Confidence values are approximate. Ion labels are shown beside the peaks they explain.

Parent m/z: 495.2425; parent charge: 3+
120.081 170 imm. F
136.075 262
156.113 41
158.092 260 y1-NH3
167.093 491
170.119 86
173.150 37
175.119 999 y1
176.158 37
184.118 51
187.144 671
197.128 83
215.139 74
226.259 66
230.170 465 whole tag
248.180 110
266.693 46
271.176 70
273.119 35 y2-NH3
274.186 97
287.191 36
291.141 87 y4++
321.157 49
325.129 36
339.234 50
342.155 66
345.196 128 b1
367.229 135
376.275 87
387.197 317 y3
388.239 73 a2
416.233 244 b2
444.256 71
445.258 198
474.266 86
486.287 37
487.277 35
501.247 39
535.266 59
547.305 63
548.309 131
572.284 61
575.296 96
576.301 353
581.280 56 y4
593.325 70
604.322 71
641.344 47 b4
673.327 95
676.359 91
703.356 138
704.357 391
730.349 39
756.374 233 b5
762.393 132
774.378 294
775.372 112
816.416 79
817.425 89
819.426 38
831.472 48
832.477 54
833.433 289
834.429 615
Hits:
#1 (tmt)-DAPQDFH(cam)PDR (prob. 0.90)
Mods: a TMT 6/10/11-plex tag on the N-terminus and carbamidomethylation on H7 | Molecular formula: C61[13C]4H95N18[15N]O21 | Calculated monoisotopic mass: 1482.7054 Da | Backbone bonds with an ion: 7 of 9 | Precursor neutral mass: 1482.706 Da

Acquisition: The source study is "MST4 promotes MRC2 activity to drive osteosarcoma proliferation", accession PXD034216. Taxon: Homo sapiens. The sample: strain: SaOS-2; material: osteosarcoma cells; tmt mix: MST4 overexpression and empty vector control, three replicates each. For digestion, trypsin was used. The instrument was Orbitrap Fusion, and the fragmentation method was HCD.